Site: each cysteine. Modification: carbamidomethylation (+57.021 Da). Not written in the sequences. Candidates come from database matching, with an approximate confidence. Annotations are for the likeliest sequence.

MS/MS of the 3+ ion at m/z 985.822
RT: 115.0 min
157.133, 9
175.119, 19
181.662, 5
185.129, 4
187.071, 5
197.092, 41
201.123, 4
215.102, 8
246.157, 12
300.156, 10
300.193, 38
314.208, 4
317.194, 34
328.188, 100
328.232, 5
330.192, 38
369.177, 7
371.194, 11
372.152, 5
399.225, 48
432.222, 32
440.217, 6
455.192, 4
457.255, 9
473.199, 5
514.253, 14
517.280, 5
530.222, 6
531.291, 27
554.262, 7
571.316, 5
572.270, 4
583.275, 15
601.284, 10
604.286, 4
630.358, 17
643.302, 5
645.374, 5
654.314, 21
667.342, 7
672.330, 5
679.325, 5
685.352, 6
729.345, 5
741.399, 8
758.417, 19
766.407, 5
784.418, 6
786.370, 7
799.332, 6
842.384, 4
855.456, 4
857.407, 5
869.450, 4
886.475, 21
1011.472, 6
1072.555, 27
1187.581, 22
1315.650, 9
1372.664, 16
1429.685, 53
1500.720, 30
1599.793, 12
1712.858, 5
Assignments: 175.119 -> y1 | 246.157 -> y2 | 317.194 -> y3 | 432.222 -> y4 | 531.291 -> y5 | 630.358 -> y6 | 758.417 -> y7 | 886.475 -> y8 | 1072.555 -> y9 | 1187.581 -> y10 | 1315.650 -> y11 | 1372.664 -> y12 | 1429.685 -> y13 | 1500.720 -> y14 | 1599.793 -> y15 | 215.102 -> b2 | 328.188 -> b3 | 399.225 -> b4 | 514.253 -> b5 | 601.284 -> b6 | 729.345 -> b8 | 786.370 -> b9 | 857.407 -> b10 | 869.450 -> y8-NH3 | 197.092 -> b2-H2O | 583.275 -> b6-H2O | 654.314 -> b7-H2O | 300.193 -> a3 | 157.133 -> AI-CO internal | 185.129 -> AI internal | 187.071 -> AD internal | 201.123 -> TV internal | 300.156 -> IAD internal | 314.208 -> TVL internal | 371.194 -> AIAD internal
Suggested sequence: (ac)-TAIADSAGGAGETVLVAGGQDWQQVVDAAR
Estimated probability: 0.99
Close rivals: nothing close
Calculated mass: 2954.4370 Da | Share of listed intensity explained: 79% | Backbone bonds with an ion: 23 of 29 | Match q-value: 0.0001 | Source protein: NADH-quinone oxidoreductase subunit D (nuoD, P9WJH5) | Taxon: Mycobacterium tuberculosis | Measured neutral mass: 2954.444 Da

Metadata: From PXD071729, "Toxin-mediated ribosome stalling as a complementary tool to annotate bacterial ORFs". This one is from Mycobacterium tuberculosis H37Rv. For digestion, trypsin was used. Acquisition was done on Orbitrap Eclipse.